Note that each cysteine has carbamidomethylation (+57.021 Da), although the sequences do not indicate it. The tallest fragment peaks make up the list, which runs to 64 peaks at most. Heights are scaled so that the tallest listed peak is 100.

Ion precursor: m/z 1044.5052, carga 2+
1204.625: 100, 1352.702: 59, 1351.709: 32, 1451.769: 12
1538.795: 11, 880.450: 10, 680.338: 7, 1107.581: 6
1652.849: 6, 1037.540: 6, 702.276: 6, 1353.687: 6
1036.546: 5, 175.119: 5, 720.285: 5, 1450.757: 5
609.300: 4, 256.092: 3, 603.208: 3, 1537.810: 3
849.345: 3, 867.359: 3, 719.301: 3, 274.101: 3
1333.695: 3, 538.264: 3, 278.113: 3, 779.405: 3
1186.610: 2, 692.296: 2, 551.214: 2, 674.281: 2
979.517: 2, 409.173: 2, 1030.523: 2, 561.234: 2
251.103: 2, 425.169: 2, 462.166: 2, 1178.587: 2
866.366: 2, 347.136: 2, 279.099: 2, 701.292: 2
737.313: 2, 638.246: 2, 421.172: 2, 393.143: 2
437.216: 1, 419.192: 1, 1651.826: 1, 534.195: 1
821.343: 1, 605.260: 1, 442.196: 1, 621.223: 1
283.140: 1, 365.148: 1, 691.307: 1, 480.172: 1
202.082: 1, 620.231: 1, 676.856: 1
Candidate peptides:
#1 GTDYNSVFPAGVTVAATFDR 0.99
PTMs: none | Elemental formula: C93H138N24O31 | Theoretical neutral mass: 2086.9960 Da | Precursor mass error: -0.1 ppm | Backbone bonds with an ion: 15 of 19 | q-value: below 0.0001 | Neutral mass: 2086.996 Da
Ion assignments:
1204.625: 100 y12, 1352.702: 59 ?, 1351.709: 32 y13, 1451.769: 12 ?
1538.795: 11 ?, 880.450: 10 y8, 680.338: 7 y6, 1107.581: 6 y11
1652.849: 6 ?, 1037.540: 6 ?, 702.276: 6 ?, 1353.687: 6 ?
1036.546: 5 y10, 175.119: 5 y1, 720.285: 5 b7-17, 1450.757: 5 y14
609.300: 4 y5, 256.092: 3 b3-18, 603.208: 3 ?, 1537.810: 3 y15
849.345: 3 ?, 867.359: 3 b8-17, 719.301: 3 b7-18, 274.101: 3 b3
1333.695: 3 y13-18, 538.264: 3 y4, 278.113: 3 YN internal, 779.405: 3 y7
1186.610: 2 y12-18, 692.296: 2 ?, 551.214: 2 b5, 674.281: 2 ?
979.517: 2 y9, 409.173: 2 ?, 1030.523: 2 ?, 561.234: 2 ?
251.103: 2 DY-28 internal, 425.169: 2 ?, 462.166: 2 ?, 1178.587: 2 ?
866.366: 2 b8-18, 347.136: 2 YNS-18 internal, 279.099: 2 DY internal, 701.292: 2 ?
737.313: 2 b7, 638.246: 2 b6, 421.172: 2 ?, 393.143: 2 DYN internal
437.216: 1 y3, 419.192: 1 ?, 1651.826: 1 b17, 534.195: 1 ?
821.343: 1 ?, 605.260: 1 ?, 442.196: 1 ?, 621.223: 1 b6-17
283.140: 1 ?, 365.148: 1 YNS internal, 691.307: 1 ?, 480.172: 1 DYNS internal
202.082: 1 NS internal, 620.231: 1 b6-18, 676.856: 1 ?

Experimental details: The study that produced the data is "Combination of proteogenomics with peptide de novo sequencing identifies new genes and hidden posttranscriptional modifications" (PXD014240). Organism(s): Sordaria macrospora. Recorded for this sample: strain: R19027 (wild type); genotype: wild type; genome: PRJNA391581; material: mycelium; time: 7 days; medium: BMM liquid medium; method: trypsin digestion, pH 8. Protease for the digest: trypsin.